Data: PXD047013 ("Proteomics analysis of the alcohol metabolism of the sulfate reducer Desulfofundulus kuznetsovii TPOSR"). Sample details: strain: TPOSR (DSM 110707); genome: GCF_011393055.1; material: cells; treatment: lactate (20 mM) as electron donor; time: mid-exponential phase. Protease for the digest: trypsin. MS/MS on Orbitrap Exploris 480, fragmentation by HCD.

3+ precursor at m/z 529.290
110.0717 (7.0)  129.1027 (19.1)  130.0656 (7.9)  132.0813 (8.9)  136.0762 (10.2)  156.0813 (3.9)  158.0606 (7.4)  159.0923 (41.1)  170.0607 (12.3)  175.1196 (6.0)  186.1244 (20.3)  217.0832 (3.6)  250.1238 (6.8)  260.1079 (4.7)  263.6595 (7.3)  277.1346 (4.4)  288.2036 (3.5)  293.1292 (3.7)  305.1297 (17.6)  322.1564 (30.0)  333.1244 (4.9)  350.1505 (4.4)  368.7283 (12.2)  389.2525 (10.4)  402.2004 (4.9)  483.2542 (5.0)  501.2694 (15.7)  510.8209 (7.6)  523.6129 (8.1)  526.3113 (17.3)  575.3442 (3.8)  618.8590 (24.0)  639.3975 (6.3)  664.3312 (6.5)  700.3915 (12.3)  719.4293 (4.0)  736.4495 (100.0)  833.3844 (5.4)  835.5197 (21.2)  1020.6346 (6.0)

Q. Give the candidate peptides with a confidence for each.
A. WYSEGKVPLHTLR
Chance of being right: 0.99

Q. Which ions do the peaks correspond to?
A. 736.4495 [y6], 159.0923 [immonium W], 322.1564 [a2], 618.8590 [y11++], 835.5197 [y7], 186.1244 [y3-H2O++], 526.3113 [y4], 700.3915 [y12++], 368.7283 [y6++], 389.2525 [y3], 136.0762 [immonium Y], 523.6129 [parent-NH3+++], 510.8209 [y9++], 263.6595 [y4++], 110.0717 [immonium H], 639.3975 [y5], 175.1196 [y1], 1020.6346 [y9], 833.3844 [b7-NH3], 402.2004 [internal-SEGK], 350.1505 [b2], 719.4293 [y6-NH3], 575.3442 [y10++], 217.0832 [internal-SE], 288.2036 [y2]

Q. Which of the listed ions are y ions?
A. y1, y2, y3, y4, y5, y6, y7, y9, y10, y11 and y12.

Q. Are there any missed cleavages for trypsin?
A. 1: after K6.

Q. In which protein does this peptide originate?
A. Small ribosomal subunit protein uS3 (rpsC, A0A6N7ILR6, Desulfofundulus thermobenzoicus), residues 167 to 179; the same sequence is also encoded elsewhere (other genes: 1).

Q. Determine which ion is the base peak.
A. m/z 736.4495 is assigned as y6, that is, the last 6 residues (PLHTLR), charge 1+.